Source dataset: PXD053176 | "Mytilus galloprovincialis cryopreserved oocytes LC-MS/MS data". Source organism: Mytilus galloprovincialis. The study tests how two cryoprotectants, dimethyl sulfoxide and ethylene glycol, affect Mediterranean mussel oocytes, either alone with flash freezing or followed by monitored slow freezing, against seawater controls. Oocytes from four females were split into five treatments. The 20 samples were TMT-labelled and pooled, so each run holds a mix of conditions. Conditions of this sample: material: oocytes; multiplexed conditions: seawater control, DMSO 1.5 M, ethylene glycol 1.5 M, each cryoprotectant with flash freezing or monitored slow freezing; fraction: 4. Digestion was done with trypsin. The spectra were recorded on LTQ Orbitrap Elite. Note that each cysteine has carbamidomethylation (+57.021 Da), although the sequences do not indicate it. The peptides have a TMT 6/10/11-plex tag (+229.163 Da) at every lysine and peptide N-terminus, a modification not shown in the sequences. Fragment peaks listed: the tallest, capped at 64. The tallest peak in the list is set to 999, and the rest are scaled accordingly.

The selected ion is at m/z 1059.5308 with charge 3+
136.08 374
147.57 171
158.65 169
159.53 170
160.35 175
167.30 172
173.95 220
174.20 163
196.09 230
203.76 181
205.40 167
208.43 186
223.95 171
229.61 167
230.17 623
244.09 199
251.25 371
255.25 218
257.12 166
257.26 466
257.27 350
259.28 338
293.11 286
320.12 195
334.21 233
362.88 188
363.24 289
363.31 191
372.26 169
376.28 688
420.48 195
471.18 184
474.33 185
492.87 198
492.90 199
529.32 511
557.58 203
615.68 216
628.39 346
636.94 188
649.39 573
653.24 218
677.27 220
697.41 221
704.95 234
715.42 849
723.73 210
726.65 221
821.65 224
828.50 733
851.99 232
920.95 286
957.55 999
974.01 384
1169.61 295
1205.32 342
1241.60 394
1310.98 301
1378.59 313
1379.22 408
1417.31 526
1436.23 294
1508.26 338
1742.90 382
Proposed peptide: LGEVSLETEQYEQSISDFNECLK - probable
PTMs: only the fixed ones
Calculated monoisotopic mass: 3175.5637 Da
Precursor mass error: +2.2 ppm
Matched intensity: 33%
Bonds covered: 8 of 22
Source protein: Nuclear autoantigenic sperm protein (MGAL_10B092150, A0A8B6DVF7)
Residues: 309-331
Organism: Mytilus galloprovincialis
Residues whose order the peaks leave open: L1-E3, T8-I15, S16-E20, C21-L22
Marked peaks: immonium Y 136.08; tag ion 230.17; y1 376.28; b3 529.32; b4 628.39; y3 649.39; b5-H2O 697.41; b5 715.42; b6 828.50; b7 957.55; y8 1241.60